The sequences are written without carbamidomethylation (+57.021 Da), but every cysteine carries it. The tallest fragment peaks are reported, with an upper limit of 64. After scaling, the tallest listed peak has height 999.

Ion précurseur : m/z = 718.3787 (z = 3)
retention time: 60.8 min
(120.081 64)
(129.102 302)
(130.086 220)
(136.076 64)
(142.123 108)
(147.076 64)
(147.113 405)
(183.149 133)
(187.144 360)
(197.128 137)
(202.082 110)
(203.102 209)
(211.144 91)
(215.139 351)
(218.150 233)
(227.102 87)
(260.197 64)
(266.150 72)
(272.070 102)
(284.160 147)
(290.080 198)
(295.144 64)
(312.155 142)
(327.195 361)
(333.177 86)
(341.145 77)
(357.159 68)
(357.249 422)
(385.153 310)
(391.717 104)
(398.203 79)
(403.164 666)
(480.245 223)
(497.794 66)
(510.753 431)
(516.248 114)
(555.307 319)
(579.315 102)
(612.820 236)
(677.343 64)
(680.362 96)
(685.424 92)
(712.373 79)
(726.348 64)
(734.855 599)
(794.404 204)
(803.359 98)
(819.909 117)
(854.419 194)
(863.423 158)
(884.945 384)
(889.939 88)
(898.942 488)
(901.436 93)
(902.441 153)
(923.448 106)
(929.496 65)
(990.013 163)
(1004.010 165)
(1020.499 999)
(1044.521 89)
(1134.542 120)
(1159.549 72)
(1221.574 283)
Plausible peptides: {"RRKPDEVLDDEDIGSAPLK": "high, 99%"}
Mass error: +0.9 ppm | Matched intensity: 40% | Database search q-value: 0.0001 | Protein: Basigin (BSG, F6RFP6) | Organism: Bos taurus | Observed mass: 2152.114 Da
Fragment ions: 734.855 [b12^2] | 898.942 [b16^2] | 357.249 [y3] | 147.113 [y1] | 327.195 [b5^2] | 555.307 [b9^2] | 129.102 [y1-H2O] | 612.820 [b10^2] | 130.086 [y1-NH3] | 854.419 [b15-H2O^2] | 1004.010 [b18^2] | 990.013 [y18-H2O^2] | 863.423 [b15^2] | 819.909 [b14^2] | 391.717 [b6^2] | 685.424 [y7] | 1044.521 [y10] | 889.939 [b16-H2O^2] | 712.373 [parent-H2O^3] | 1159.549 [y11] | 497.794 [b8^2] | 929.496 [y9] | 726.348 [b12-NH3^2] | 260.197 [y2] | 677.343 [b11^2]

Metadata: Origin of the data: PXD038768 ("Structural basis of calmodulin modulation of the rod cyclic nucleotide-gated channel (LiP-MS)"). organism=Bos taurus. Sample details: material: rod outer segment membranes. Proteolytic enzyme: trypsin. The spectra come from Orbitrap Exploris 480, and fragmentation was by HCD.